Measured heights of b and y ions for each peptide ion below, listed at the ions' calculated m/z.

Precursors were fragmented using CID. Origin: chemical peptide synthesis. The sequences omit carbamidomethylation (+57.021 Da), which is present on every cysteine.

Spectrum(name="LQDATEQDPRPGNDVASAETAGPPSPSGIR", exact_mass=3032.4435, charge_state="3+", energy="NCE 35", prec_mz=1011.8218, Mz=[405.727, 529.309, 658.304, 699.355, 713.394, 769.348, 786.363, 810.447, 818.882, 854.400, 867.468, 897.916, 901.390, 933.435, 938.505, 940.461, 998.443, 1039.553, 1048.480, 1067.038, 1083.999, 1112.509, 1124.551, 1154.544, 1161.036, 1168.596, 1188.581, 1239.633, 1253.078, 1303.626, 1326.665, 1339.144, 1396.658, 1397.702, 1430.173], rel_int=[30, 40, 20, 10, 20, 10, 20, 200, 20, 40, 200, 30, 240, 60, 90, 70, 60, 100, 50, 999, 120, 120, 70, 40, 10, 70, 40, 40, 130, 80, 30, 40, 170, 160, 30], label=["y(8)(2+)", "y(5)", "b(6)", "y(15)(2+)", "y(7)", "b(14)(2+)", "b(7)", "y(8)", "b(15)(2+)", "b(16)(2+)", "y(9)", "b(17)(2+)", "b(8)", "b(18)(2+)", "y(10)", "y(20)(2+)", "b(9)", "y(11)", "b(20)(2+)", "y(22)(2+)", "b(21)(2+)", "b(22)(2+)", "y(23)(2+)", "b(10)", "b(23)(2+)", "y(12)", "y(24)(2+)", "y(13)", "b(25)(2+)", "y(26)(2+)", "y(14)", "y(27)(2+)", "y(28)(2+)", "y(15)", "b(29)(2+)"])

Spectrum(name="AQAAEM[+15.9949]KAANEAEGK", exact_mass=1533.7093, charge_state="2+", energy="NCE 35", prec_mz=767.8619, Mz=[271.140, 333.177, 404.214, 471.220, 533.257, 601.777, 618.255, 632.796, 647.299, 668.314, 718.337, 732.343, 746.350, 789.374, 817.387, 888.424, 917.469, 1002.467, 1064.504, 1131.510, 1193.547, 1202.547, 1264.584, 1331.590, 1335.621], rel_int=[200, 100, 400, 100, 300, 100, 200, 400, 500, 999, 899, 100, 300, 899, 300, 300, 500, 200, 500, 300, 300, 200, 200, 400, 300], label=["b(3)", "y(3)", "y(4)", "b(5)", "y(5)", "b(12)(2+)", "b(6)", "y(12)(2+)", "y(6)", "y(13)(2+)", "y(7)", "y(14)(2+)", "b(7)", "y(8)", "b(8)", "b(9)", "y(9)", "b(10)", "y(10)", "b(11)", "y(11)", "b(12)", "y(12)", "b(13)", "y(13)"])

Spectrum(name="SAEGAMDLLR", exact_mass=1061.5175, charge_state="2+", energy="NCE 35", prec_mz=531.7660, Mz=[159.076, 175.119, 288.119, 324.181, 345.140, 359.699, 401.287, 416.178, 452.731, 488.250, 516.314, 547.218, 647.354, 662.245, 718.392, 775.329, 888.413, 904.456], rel_int=[80, 200, 370, 50, 70, 10, 180, 300, 949, 150, 460, 110, 749, 90, 190, 999, 150, 390], label=["b(2)", "y(1)", "b(3)", "y(5)(2+)", "b(4)", "y(6)(2+)", "y(3)", "b(5)", "y(8)(2+)", "y(9)(2+)", "y(4)", "b(6)", "y(5)", "b(7)", "y(6)", "b(8)", "b(9)", "y(8)"])

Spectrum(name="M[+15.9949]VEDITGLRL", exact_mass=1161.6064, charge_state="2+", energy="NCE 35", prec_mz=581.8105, Mz=[247.111, 288.203, 376.154, 401.287, 458.309, 491.181, 508.293, 516.263, 559.356, 604.265, 672.440, 705.312, 762.334, 787.467, 875.418, 916.510, 1015.578], rel_int=[160, 240, 180, 60, 390, 190, 60, 999, 699, 200, 140, 120, 20, 300, 120, 490, 20], label=["b(2)", "y(2)", "b(3)", "y(3)", "y(4)", "b(4)", "y(9)(2+)", "b(9)(2+)", "y(5)", "b(5)", "y(6)", "b(6)", "b(7)", "y(7)", "b(8)", "y(8)", "y(9)"])

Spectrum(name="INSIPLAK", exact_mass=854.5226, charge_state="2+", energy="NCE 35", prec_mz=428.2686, Mz=[147.113, 218.150, 228.134, 315.166, 331.234, 371.727, 541.371, 628.403, 709.424, 742.446], rel_int=[20, 80, 420, 80, 30, 30, 120, 999, 10, 230], label=["y(1)", "y(2)", "b(2)", "b(3)", "y(3)", "y(7)(2+)", "y(5)", "y(6)", "b(7)", "y(7)"])

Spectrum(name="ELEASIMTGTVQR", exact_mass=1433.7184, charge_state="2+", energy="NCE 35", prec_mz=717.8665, Mz=[243.134, 303.178, 372.177, 402.246, 443.214, 496.763, 503.294, 530.246, 532.282, 560.315, 596.803, 643.330, 653.345, 661.363, 774.370, 792.403, 875.418, 905.487, 932.439, 992.519, 1033.487, 1063.556, 1132.555, 1192.599, 1260.614], rel_int=[26, 64, 38, 128, 51, 26, 230, 179, 51, 833, 77, 269, 26, 717, 538, 999, 563, 307, 77, 295, 64, 205, 26, 64, 51], label=["b(2)", "y(2)", "b(3)", "y(3)", "b(4)", "y(9)(2+)", "y(4)", "b(5)", "y(10)(2+)", "y(5)", "y(11)(2+)", "b(6)", "y(12)(2+)", "y(6)", "b(7)", "y(7)", "b(8)", "y(8)", "b(9)", "y(9)", "b(10)", "y(10)", "b(11)", "y(11)", "b(12)"])

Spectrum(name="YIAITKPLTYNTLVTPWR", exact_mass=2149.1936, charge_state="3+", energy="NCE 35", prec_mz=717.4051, Mz=[277.155, 348.192, 458.251, 461.276, 493.775, 559.299, 562.324, 575.306, 582.837, 625.830, 639.858, 658.367, 682.372, 690.419, 730.898, 746.924, 771.451, 787.471, 794.946, 796.458, 845.470, 846.982, 872.499, 900.555, 902.012, 937.530, 986.542, 988.548, 994.072, 1001.603, 1164.666, 1363.737], rel_int=[140, 120, 200, 80, 10, 549, 50, 10, 10, 20, 40, 729, 60, 410, 40, 120, 190, 160, 70, 350, 270, 130, 70, 20, 220, 999, 30, 10, 20, 40, 30, 20], label=["b(2)", "b(3)", "y(3)", "b(4)", "y(8)(2+)", "y(4)", "b(5)", "y(9)(2+)", "b(10)(2+)", "y(10)(2+)", "b(11)(2+)", "y(5)", "y(11)(2+)", "b(6)", "y(12)(2+)", "b(13)(2+)", "y(6)", "b(7)", "y(13)(2+)", "b(14)(2+)", "y(14)(2+)", "b(15)(2+)", "y(7)", "b(8)", "y(15)(2+)", "y(16)(2+)", "y(8)", "b(17)(2+)", "y(17)(2+)", "b(9)", "b(10)", "y(11)"])